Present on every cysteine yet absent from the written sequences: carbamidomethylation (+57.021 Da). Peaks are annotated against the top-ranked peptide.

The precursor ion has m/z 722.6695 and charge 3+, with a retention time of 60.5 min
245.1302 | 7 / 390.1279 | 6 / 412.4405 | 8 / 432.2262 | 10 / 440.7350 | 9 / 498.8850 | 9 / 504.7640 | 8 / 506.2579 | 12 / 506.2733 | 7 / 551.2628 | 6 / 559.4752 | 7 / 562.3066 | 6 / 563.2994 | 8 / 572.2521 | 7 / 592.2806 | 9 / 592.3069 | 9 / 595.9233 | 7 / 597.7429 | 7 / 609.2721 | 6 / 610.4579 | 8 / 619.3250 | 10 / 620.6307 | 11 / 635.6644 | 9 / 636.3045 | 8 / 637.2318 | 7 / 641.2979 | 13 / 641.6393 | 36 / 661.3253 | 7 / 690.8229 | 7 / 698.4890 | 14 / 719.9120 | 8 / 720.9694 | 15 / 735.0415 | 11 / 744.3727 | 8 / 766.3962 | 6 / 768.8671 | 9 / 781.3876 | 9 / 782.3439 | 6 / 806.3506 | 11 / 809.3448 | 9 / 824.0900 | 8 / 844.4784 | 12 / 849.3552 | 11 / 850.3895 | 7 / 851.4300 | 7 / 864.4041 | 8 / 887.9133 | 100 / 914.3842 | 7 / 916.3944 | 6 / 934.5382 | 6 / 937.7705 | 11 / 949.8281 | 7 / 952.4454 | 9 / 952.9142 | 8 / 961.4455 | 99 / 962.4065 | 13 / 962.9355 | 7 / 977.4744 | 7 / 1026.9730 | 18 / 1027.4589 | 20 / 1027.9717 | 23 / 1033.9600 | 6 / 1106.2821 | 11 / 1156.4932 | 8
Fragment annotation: 609.2721 -> y5; 914.3842 -> y7 +DW[+3.9949]; 1156.4932 -> y9 +IE; 887.9133 -> y15²⁺; 592.2806 -> y15³⁺; 961.4455 -> y16²⁺ +F; 641.2979 -> y16³⁺; 1026.9730 -> y17²⁺ +M; 245.1302 -> b2 +LM; 562.3066 -> b10²⁺; 952.4454 -> y16-H2O²⁺; 952.9142 -> y16-NH3²⁺; 619.3250 -> internal PVEHGV
Peptide matches:
  LMFPVEHGVIEDW[+3.9949]MAMEK [unlikely, 35%]
Observed mass: 2164.987 Da

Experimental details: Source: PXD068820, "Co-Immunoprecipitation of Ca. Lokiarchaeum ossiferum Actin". Derived from Candidatus Lokiarchaeum ossiferum. Experimental condition: material: formaldehyde-crosslinked cell lysate; treatment: anti-Lokiactin antibody pull-down; extract: immunoprecipitation, on-bead digest. Cleaved with trypsin. The spectra were recorded on timsTOF HT.